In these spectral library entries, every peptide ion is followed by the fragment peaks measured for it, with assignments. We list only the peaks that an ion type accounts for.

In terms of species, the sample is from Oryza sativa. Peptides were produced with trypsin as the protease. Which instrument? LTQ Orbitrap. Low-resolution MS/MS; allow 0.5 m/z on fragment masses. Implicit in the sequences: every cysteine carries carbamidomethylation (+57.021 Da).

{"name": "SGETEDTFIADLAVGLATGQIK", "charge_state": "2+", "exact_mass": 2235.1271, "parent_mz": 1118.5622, "moz": [445.28, 546.39, 617.31, 730.43, 787.44, 849.28, 867.15, 886.45, 957.59, 962.19, 980.40, 1033.27, 1051.18, 1070.50, 1166.52, 1185.51, 1256.65, 1261.49, 1279.34, 1332.37, 1369.61, 1449.65, 1488.44, 1516.56, 1601.80, 1672.69, 1690.80, 1732.68, 1791.68, 1830.77, 1958.88], "h": [487, 1085, 2780, 1559, 9999, 1555, 1308, 6070, 3694, 2040, 2638, 1390, 1205, 1734, 1862, 3875, 5365, 784, 2793, 2679, 3439, 3918, 706, 1181, 1379, 584, 1238, 1185, 1387, 583, 503], "assignment": ["y4", "y5", "y6", "y7", "y8", "b8-H2O", "b8 or y17++", "y9", "y10", "b9-H2O", "b9", "b10-H2O", "b10", "y11", "b11", "y12", "y13", "b12-H2O", "b12", "b13-H2O", "y14", "b14", "b15-H2O", "y15", "b16-H2O", "b17-H2O", "b17", "y17", "b18", "b19-H2O", "b20-H2O"]}
Confidence in the match: very high

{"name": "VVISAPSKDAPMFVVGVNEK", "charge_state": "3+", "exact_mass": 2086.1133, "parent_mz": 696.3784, "moz": [390.23, 391.41, 489.33, 546.32, 547.33, 560.27, 645.30, 646.37, 672.40, 722.33, 771.55, 799.83, 809.50, 845.26, 849.61, 888.58, 891.47, 906.63, 944.89], "h": [2995, 534, 1345, 3698, 587, 954, 2053, 380, 1621, 2079, 6948, 2365, 2106, 1129, 9999, 828, 570, 641, 1882], "assignment": ["y3", "y3 13C", "y4", "y5", "y5 13C", "y10++", "y6", "y6 13C", "b13++", "b14++", "b15++", "b16++", "y15++", "y16++", "b17++", "y17++", "y8", "b18++", "y18++"]}
Confidence in the match: very high

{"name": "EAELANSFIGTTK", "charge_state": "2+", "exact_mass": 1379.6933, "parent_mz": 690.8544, "moz": [248.20, 312.11, 330.16, 349.34, 388.13, 406.26, 425.10, 442.93, 496.06, 513.99, 519.37, 590.80, 628.19, 666.44, 681.73, 753.43, 845.36, 867.34, 921.45, 938.30, 939.30, 975.35, 1032.55, 1051.57, 1133.38], "h": [950, 603, 715, 1056, 806, 4675, 2879, 854, 3525, 1866, 2533, 1500, 727, 2116, 1162, 3302, 475, 9999, 811, 9583, 266, 2775, 608, 2524, 935], "assignment": ["y2", "b3-H2O", "b3", "y3", "y4-H2O", "y4", "b4-H2O", "b4", "b5-H2O", "b5", "y5", "y11++", "b6", "y6", "prec-H2O++", "y7", "b8-NH3", "y8", "y9-NH3", "y9", "y9 13C", "b9", "b10", "y10", "b11"]}
Confidence in the match: very high